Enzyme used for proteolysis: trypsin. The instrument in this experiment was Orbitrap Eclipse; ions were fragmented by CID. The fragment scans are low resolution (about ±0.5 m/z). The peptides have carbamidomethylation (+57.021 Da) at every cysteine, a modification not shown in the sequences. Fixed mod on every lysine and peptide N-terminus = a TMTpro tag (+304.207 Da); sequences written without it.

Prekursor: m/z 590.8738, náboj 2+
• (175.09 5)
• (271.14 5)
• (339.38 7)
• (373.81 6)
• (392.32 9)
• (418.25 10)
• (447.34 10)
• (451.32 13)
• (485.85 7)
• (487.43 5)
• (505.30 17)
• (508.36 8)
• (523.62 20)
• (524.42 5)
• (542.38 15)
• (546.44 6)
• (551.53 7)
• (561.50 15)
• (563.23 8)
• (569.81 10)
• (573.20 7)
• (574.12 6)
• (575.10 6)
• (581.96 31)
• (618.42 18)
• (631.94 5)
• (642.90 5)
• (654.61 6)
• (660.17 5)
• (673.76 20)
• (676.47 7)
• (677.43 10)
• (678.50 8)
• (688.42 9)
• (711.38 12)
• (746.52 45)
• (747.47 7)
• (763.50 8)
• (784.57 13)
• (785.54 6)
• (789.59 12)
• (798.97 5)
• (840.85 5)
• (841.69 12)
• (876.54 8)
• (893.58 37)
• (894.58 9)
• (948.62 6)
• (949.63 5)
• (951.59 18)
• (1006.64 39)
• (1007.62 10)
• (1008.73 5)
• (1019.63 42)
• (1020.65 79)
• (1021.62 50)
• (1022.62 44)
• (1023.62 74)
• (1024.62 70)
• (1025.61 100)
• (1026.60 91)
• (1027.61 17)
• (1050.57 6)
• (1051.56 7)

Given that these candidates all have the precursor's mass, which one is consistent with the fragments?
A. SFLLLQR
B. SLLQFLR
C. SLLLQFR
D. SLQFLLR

B fits best. For the b and y ions, the match counts are 5 for A, 10 for B, 8 for C and 7 for D.

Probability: 99%
Marked peaks: 746.52 = b4, 1006.64 = b6, 893.58 = b5, 581.96 = precursor-H2O++, 618.42 = b3, 505.30 = b2, 789.59 = y6, 418.25 = y3-NH3, 1007.62 = b6 iso1, 894.58 = b5 iso1, 392.32 = b1, 563.23 = y4, 876.54 = b5-NH3, 676.47 = y5, 747.47 = b4 iso1, 175.09 = y1, 271.14 = y2-NH3, 487.43 = b2-H2O